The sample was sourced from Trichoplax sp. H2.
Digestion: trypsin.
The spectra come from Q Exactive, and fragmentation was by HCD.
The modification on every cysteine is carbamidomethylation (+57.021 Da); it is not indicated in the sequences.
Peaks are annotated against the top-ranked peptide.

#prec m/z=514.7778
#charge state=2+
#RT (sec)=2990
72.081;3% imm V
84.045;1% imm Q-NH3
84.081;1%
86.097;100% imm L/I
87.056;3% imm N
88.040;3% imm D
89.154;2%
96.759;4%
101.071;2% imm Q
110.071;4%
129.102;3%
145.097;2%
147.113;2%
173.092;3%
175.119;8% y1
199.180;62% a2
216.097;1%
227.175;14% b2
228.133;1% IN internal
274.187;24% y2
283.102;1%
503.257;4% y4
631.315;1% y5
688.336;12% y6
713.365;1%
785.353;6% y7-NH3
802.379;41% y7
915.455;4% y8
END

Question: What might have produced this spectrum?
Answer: IINGQNDVR
Probability correct: 99%
Could also be: -

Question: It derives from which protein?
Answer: Peptidase S1 domain-containing protein (TRIADDRAFT_63971, B3RWR7, Trichoplax adhaerens), residues 50 to 58.

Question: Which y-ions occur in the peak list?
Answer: y1, y2, y4, y5, y6, y7 and y8.

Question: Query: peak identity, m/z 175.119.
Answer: The ion at m/z 175.119 is y1, corresponding to the last residue (R), charge 1+.

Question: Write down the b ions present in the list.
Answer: b2.